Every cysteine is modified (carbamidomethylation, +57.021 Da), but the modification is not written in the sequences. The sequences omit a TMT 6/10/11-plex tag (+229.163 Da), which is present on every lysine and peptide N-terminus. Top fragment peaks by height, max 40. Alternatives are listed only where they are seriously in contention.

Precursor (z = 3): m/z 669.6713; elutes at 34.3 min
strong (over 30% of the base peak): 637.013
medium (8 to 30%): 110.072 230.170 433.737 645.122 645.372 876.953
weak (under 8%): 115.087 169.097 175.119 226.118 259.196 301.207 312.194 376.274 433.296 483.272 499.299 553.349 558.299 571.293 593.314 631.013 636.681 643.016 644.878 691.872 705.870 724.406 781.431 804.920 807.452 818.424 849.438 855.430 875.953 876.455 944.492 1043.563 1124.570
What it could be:
- APS(+79.97)RQDVYGPQPQVR: very strong
Chemical formula: C81[13C]4H137N25[15N]O28P | Intensity explained: 63% | Bonds covered: 7 of 14 | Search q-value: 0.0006
Ion assignments: prec-H3PO4 3+ 637.013; b6-H3PO4 2+ 433.737; whole tag 230.170; y1 175.119; b4-H3PO4 2+ 312.194; y9 1043.563; b11-H3PO4 2+ 705.870; y8 944.492; b9-H3PO4 2+ 593.314; y7 781.431; int. PQ 226.118; b1 301.207; y6 724.406; y14-H3PO4 2+ 804.920; y4 499.299; b7-H3PO4 2+ 483.272; b13-H3PO4 2+ 818.424

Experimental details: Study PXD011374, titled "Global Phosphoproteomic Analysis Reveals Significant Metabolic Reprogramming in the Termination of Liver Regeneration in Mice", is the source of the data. Source species: Mus musculus. Conditions of this sample: material: liver; extract: phosphopeptides (IMAC enrichment). The proteins were cleaved with trypsin. Fragment spectra were generated by HCD and measured on Q Exactive Plus.